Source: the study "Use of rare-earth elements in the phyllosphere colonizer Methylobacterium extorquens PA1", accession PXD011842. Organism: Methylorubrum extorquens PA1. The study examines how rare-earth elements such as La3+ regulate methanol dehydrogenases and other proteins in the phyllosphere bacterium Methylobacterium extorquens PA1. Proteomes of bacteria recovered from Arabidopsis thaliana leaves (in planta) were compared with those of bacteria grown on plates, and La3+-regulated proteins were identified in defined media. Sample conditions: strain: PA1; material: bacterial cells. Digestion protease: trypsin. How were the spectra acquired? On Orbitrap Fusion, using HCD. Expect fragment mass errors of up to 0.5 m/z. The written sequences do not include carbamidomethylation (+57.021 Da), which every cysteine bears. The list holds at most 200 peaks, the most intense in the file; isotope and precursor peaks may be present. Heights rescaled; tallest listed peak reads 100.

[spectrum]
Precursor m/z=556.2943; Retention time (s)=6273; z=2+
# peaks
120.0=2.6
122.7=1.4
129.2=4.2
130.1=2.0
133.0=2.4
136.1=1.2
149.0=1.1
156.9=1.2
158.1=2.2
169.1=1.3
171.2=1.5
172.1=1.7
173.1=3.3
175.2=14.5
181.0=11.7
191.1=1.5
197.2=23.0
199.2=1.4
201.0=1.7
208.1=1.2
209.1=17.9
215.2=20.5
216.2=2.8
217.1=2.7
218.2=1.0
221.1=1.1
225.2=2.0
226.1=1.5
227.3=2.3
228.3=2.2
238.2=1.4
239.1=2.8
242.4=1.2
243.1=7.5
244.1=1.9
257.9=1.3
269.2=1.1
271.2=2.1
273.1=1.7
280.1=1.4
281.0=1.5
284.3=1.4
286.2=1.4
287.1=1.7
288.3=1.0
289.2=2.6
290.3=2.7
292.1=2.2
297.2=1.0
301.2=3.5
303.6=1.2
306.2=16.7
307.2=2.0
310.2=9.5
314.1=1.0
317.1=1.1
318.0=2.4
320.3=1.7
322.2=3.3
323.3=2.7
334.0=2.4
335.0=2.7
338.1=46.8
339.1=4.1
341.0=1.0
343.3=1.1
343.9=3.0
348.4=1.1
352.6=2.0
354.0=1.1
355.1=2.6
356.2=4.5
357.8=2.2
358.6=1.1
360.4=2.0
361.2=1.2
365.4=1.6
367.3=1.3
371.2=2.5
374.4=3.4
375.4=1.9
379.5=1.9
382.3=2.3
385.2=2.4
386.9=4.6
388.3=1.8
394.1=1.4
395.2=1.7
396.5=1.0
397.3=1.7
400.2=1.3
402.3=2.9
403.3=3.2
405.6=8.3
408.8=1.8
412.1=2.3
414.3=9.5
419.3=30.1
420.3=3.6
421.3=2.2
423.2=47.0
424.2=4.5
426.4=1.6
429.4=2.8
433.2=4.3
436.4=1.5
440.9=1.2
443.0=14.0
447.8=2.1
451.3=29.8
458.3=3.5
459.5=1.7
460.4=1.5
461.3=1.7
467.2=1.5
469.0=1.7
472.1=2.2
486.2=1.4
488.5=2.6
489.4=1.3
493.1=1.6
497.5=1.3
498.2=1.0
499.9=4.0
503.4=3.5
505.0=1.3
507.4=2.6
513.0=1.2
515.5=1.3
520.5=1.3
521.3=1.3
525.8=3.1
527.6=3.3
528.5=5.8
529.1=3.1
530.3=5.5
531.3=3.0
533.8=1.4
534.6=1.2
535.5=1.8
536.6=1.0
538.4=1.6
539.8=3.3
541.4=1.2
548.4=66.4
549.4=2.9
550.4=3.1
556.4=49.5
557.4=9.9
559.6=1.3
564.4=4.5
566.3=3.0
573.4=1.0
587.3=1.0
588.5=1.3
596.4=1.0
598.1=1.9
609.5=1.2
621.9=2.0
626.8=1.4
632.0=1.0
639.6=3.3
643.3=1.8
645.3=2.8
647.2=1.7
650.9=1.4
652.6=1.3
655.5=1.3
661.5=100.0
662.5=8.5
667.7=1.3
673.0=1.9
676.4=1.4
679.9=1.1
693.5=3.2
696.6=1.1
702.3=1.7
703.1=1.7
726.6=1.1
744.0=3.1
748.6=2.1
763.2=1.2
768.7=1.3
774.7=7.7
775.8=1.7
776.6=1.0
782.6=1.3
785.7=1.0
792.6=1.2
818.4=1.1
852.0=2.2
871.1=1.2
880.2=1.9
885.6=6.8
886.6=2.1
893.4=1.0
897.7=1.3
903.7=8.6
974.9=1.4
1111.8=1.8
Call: (-17.03)-QPEILELMR
Confidence in the match: secure
Alternatives: -
Monoisotopic mass: 1110.5743 Da | Precursor mass error: -0.3 ppm | Intensity explained: 43% | Bond coverage: 7 of 8
What each peak is:
175.2  y1
181.0  a2
209.1  b2
289.2  y2-NH3
306.2  y2
310.2  a3
338.1  b3
402.3  y3-NH3
419.3  y3
420.3  y3 iso1
433.2  b4-H2O
451.3  b4
530.3  y4-H2O
548.4  y4
549.4  y4 iso1
564.4  b5
661.5  y5
662.5  y5 iso1
693.5  b6
885.6  y7-H2O
903.7  y7